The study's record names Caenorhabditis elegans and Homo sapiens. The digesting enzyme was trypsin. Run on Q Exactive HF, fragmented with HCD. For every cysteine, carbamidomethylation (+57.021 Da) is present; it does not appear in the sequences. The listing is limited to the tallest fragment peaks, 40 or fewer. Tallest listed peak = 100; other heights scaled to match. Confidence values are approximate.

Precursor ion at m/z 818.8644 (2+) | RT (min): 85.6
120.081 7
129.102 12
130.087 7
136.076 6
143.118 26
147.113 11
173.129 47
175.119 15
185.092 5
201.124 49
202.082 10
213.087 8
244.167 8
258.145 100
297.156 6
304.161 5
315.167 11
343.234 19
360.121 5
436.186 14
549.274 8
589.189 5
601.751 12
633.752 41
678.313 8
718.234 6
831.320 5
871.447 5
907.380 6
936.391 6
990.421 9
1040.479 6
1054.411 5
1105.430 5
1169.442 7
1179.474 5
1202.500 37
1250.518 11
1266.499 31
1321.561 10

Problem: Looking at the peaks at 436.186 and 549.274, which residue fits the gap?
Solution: Measured gap 113.088 versus residue mass 113.084: a match to leucine or isoleucine (L/I).

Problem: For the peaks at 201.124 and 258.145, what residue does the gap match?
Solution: Here the gap is 57.021, a match for glycine (G) with its residue mass of 57.021.

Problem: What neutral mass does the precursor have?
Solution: (m/z − 1.00728) × 2 = 1635.714 Da.

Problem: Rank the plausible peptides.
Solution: SIGIPDM[+15.9949]NDEICEK
Assignment confidence: 99%

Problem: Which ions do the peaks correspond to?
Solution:
y1-H2O: 129.102
y1-NH3: 130.087
y1: 147.113
a2: 173.129
PD-CO internal: 185.092
b2: 201.124
PD internal: 213.087
b3: 258.145
PDM[+15.9949] internal: 360.121
y3: 436.186
y4: 549.274
PDM[+15.9949]ND internal: 589.189
y10-CH4SO^2+: 601.751
y10^2+: 633.752
y5: 678.313
PDM[+15.9949]NDE internal: 718.234
y7: 907.380
y8-CH4SO: 990.421
y8: 1054.411
y9: 1169.442
y10-CH4SO: 1202.500
y10: 1266.499

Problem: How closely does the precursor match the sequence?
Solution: The theoretical m/z is 818.8633, which gives an error of +1.4 ppm.

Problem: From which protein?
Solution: T20D4.11-like domain-containing protein (CELE_ZK105.1, Q965Z4, Caenorhabditis elegans), residues 132 to 145.

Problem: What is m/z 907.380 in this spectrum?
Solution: That peak, m/z 907.380, is y7: the last 7 residues (NDEICEK), charge 1+.